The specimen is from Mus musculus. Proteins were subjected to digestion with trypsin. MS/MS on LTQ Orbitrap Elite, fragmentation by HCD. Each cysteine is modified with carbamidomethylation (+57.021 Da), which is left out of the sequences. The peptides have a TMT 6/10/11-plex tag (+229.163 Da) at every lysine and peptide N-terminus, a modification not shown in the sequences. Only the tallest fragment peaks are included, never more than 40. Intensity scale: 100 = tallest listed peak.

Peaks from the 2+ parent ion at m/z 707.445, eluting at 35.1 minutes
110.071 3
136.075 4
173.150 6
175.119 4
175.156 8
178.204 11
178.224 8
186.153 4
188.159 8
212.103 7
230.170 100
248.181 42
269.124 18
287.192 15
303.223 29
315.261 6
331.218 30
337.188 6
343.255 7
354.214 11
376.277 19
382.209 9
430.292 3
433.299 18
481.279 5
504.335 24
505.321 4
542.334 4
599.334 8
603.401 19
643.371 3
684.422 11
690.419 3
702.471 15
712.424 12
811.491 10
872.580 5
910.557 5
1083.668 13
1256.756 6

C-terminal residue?
That is lysine (K).

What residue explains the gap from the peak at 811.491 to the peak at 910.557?
Between the peaks lies a gap of 99.066, matching valine (V), for which the residue mass is 99.068.

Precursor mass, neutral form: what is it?
1412.875 Da, where the mass equals 2 times (m/z − 1.00728).

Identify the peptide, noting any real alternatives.
TPNGIVVAGK, 0.99

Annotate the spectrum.
376.277 (y1), 433.299 (y2), 504.335 (y3), 603.401 (y4), 702.471 (y5), 872.580 (y7), 1083.668 (y9), 542.334 (y9++), 331.218 (b1), 599.334 (b4), 712.424 (b5), 811.491 (b6), 910.557 (b7), 303.223 (a1), 684.422 (a5), 212.103 (int PN), 269.124 (int PNG), 382.209 (int PNGI), 481.279 (int PNGIV), 230.170 (whole tag)

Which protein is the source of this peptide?
Phosphorylase b kinase regulatory subunit beta (Phkb, Q7TSH2), residues 944 to 953.

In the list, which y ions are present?
y1, y2, y3, y4, y5, y7 and y9.

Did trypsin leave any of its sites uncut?
The peptide contains none.

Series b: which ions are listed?
b1, b4, b5, b6 and b7.